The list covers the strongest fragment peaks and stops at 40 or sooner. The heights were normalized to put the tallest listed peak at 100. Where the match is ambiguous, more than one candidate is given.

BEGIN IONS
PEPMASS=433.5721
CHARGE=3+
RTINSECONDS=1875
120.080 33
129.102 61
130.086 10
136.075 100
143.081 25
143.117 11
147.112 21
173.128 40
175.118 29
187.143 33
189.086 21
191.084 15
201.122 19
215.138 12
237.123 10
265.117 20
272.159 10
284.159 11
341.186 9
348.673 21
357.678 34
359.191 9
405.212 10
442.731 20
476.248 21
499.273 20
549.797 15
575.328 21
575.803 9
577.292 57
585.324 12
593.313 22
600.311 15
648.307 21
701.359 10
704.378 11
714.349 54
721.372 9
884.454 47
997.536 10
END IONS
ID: LSTLGLHTATRE, 99%
Modified residues: none
Molecular formula: C55H95N17O19
Mass error: -3.5 ppm
Explained intensity: 51%
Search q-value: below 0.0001
From protein: Glycosyltransferase (Ferpe_0502, H9UAU7)
Protein's organism: Fervidobacterium pennivorans
Labelled peaks: a2 (173.128); internal TL-CO (187.143); internal ST (189.086); b2 (201.122); internal TL (215.138); internal TLG (272.159); b3-H2O (284.159); y6-H2O++ (348.673); y6++ (357.678); internal STLG (359.191); y3 (405.212); y8++ (442.731); y4 (476.248); y9++ (499.273); y10++ (549.797); y5 (577.292); y11++ (593.313); y6 (714.349); y8 (884.454); y9 (997.536)

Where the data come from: Sample origin: Fervidobacterium pennivorans DSM 9078. The sample: strain: DSM 9078; genome: CP003260. The digest was prepared with trypsin. For these measurements the instrument was Orbitrap Exploris 480.